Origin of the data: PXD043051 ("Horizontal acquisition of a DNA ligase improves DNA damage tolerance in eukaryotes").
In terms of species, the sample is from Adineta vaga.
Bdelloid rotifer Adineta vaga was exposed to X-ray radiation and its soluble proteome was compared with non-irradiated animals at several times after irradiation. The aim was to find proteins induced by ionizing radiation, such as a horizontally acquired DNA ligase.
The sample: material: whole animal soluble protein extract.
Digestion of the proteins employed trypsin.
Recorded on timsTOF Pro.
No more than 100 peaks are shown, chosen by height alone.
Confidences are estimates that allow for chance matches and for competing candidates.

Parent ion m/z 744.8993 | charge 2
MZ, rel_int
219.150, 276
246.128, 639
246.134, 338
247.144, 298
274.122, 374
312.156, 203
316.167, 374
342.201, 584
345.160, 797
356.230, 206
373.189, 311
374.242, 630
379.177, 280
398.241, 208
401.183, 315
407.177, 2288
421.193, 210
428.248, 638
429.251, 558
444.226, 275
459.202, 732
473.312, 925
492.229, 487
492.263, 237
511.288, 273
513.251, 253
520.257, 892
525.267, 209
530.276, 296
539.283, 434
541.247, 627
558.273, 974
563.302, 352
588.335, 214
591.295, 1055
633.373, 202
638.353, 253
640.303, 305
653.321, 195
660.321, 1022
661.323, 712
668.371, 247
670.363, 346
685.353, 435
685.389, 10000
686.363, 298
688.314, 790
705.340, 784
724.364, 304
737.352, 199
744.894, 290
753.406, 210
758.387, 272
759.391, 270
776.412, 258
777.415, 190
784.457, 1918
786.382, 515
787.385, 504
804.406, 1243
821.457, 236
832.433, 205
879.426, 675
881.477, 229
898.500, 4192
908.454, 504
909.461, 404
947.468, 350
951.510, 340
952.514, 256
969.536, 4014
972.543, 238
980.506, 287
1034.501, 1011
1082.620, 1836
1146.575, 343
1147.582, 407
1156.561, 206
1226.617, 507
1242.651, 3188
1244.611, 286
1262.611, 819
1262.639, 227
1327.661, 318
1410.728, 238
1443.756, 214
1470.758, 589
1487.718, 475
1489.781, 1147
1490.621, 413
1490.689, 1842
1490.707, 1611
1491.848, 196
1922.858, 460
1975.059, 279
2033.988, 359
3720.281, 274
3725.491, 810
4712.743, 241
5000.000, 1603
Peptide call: IIDLSDENVTELK (confidence 50%) / LIDLSDENVTELK (confidence 50%)
Explained peaks, taking the likeliest candidate: 685.389 -> y6-18, 1034.501 -> y9, 1262.611 -> y11, 342.201 -> b3, 786.382 -> b7, 787.385 -> b7 13C, 1147.582 -> y10, 947.468 -> y8, 744.894 -> parent(2+), 1244.611 -> y11-18, 758.387 -> a7, 759.391 -> a7 13C, 832.433 -> y7